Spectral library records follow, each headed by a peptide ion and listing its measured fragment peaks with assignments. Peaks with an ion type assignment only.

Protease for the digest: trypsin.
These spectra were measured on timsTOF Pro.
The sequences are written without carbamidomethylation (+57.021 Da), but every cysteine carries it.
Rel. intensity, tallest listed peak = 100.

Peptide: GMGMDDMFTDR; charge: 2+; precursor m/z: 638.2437
246.087   5% b3
374.166   8% y3-NH3
419.123   9% int. GMDD
521.237   5% y4-NH3
538.260   42% y4
589.169   4% b6-H2O
669.299   55% y5
784.325   64% y6
899.350   97% y7
1030.389   17% y8
1087.413   100% y9
Confidence: 99%

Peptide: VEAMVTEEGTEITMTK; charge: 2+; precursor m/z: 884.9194
229.117   9% b2
300.154   47% b3
403.197   18% a4
431.194   40% b4
480.245   18% y4
502.269   10% a5
512.259   6% b5-H2O
530.262   34% b5
593.327   7% y5
613.301   9% b6-H2O
742.334   12% b7-H2O
760.346   8% b7
823.421   11% y7
862.427   7% y8-H2O
875.923   15% precursor-H2O++
880.440   58% y8
889.398   14% b8
1009.480   50% y9
1138.526   39% y10
1221.562   8% y11-H2O
1239.575   100% y11
1338.645   25% y12
1469.680   25% y13
1540.725   9% y14
Confidence: 99%

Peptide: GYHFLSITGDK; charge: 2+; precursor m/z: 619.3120
274.101   22% int. TGD
319.156   29% y3
340.136   64% b3-H2O
358.149   60% b3
420.207   63% y4
533.288   27% y5
687.322   24% b6-H2O
733.404   100% y7
880.474   93% y8
999.515   20% y9-H2O
1017.528   98% y9
Confidence: 99%

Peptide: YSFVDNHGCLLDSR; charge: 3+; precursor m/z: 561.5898
223.107   11% a2
262.153   11% y2
382.189   12% y6++
603.352   28% y5
751.837   14% y13-NH3++
760.351   39% y13++
763.380   28% y6
820.395   100% y7
957.473   12% y8
1186.531   54% y10
Confidence: 99%